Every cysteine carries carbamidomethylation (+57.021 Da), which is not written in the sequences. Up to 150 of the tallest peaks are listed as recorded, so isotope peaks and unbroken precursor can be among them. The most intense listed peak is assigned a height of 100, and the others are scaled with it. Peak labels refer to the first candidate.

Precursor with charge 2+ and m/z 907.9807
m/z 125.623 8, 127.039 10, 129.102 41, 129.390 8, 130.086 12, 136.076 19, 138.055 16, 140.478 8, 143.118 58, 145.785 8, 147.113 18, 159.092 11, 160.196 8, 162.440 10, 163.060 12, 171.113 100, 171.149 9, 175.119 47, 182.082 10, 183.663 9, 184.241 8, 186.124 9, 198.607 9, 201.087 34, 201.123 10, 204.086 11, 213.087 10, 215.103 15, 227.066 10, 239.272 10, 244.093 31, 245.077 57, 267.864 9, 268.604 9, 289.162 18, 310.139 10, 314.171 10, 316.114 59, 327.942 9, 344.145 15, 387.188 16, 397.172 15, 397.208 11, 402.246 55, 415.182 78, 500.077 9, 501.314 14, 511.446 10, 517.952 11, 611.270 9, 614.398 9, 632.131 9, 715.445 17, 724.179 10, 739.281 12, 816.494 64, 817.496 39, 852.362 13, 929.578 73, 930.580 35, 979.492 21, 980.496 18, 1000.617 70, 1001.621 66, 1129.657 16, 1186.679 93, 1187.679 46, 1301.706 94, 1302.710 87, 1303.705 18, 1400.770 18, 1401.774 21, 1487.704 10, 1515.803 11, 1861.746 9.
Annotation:
* 175.119 = y1
* 289.162 = y2
* 402.246 = y3
* 501.314 = y4
* 614.398 = y5
* 715.445 = y6
* 816.494 = y7
* 929.578 = y8
* 1000.617 = y9
* 1129.657 = y10
* 1186.679 = y11
* 1301.706 = y12
* 1400.770 = y13
* 1515.803 = y14
* 171.113 = b2
* 415.182 = b4
* 397.172 = b4-H2O
* 611.270 = b6-H2O
* 143.118 = a2
* 387.188 = a4
* 201.087 = int. AE
* 215.103 = int. DV
* 227.066 = int. ED-H2O
* 245.077 = int. ED
* 314.171 = int. EAL
* 316.114 = int. AED
* 344.145 = int. EDV
* 817.496 = y7 M+1
* 930.580 = y8 M+1
* 1001.621 = y9 M+1
* 1187.679 = y11 M+1
* 1302.710 = y12 M+1
* 1303.705 = y12 M+2
* 1401.774 = y13 M+1
Leading candidate: VAEDVDGEALTTLVLNR (0.99)
Modifications: none; Theoretical neutral mass: 1813.9422 Da; Error: +2.6 ppm; Share of listed intensity explained: 74%; Measured neutral mass: 1813.947 Da; Order not shown by the fragments: V1-A2

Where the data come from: The protein sample was treated with trypsin for digestion. Instrument used: Q Exactive.